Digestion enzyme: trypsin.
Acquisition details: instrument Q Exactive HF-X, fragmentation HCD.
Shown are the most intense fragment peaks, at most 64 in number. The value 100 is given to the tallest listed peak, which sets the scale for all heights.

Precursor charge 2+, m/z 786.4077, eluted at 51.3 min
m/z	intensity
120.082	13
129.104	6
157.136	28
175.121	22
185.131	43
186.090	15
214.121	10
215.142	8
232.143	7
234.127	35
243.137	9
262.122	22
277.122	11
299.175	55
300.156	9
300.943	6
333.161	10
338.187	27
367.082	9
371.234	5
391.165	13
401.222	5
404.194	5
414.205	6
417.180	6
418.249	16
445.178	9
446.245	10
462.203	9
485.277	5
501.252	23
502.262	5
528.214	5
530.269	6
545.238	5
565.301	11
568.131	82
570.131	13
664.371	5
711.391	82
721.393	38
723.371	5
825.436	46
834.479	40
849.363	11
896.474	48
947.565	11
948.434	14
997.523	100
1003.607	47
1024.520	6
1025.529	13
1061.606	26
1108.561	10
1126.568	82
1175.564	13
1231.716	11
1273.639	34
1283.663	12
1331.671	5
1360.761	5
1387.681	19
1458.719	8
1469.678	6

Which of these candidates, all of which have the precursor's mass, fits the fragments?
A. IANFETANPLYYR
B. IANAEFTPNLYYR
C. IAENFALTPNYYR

Selected: A, IANFETANPLYYR.

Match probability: 99%
Marked peaks: 120.082 Imm-F, 157.136 a2, 175.121 y1, 185.131 b2, 186.090 internal AN, 234.127 internal NF-CO, 262.122 internal NF, 277.122 internal FE, 299.175 b3, 333.161 internal ANF, 338.187 y2, 391.165 internal NFE, 418.249 a4, 446.245 b4, 462.203 internal ANFE, 501.252 y3, 711.391 y5, 825.436 y6, 896.474 y7, 997.523 y8, 1108.561 y9-H2O, 1126.568 y9, 1273.639 y10, 1387.681 y11, 1458.719 y12